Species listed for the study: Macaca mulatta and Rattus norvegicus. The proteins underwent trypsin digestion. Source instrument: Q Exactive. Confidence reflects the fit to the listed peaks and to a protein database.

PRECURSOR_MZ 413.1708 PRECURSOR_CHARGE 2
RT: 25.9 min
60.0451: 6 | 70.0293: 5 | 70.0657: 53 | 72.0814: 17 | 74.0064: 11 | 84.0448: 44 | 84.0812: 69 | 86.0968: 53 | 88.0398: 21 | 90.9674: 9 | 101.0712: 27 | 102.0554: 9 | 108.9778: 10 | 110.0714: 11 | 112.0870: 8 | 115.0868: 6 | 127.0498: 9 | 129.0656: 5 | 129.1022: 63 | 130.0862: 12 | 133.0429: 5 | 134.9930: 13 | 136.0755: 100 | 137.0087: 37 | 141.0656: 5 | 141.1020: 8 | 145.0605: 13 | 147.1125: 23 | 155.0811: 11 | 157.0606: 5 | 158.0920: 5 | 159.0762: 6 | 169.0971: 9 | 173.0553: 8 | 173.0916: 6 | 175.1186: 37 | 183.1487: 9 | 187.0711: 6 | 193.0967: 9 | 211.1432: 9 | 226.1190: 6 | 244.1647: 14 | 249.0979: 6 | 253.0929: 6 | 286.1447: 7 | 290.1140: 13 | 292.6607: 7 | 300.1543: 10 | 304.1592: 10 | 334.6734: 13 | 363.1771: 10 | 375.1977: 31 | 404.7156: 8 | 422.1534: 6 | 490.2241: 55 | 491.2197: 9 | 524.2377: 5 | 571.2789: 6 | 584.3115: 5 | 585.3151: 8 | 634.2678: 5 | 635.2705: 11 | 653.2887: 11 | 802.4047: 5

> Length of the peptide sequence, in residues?
Residue count: 7.

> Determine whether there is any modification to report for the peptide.
Negative.

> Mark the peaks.
Imm-E-18 (84.0448) | a1 (88.0398) | Imm-E (102.0554) | Imm-R-17 (112.0870) | Imm-Y (136.0755) | a2 (145.0605) | y1-17 (158.0920) | b2 (173.0553) | y1 (175.1186) | y2 (304.1592) | y3 (375.1977) | y4 (490.2241) | y5-18 (635.2705) | y5 (653.2887)

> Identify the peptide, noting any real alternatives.
DGYDAER (near certain, 99%)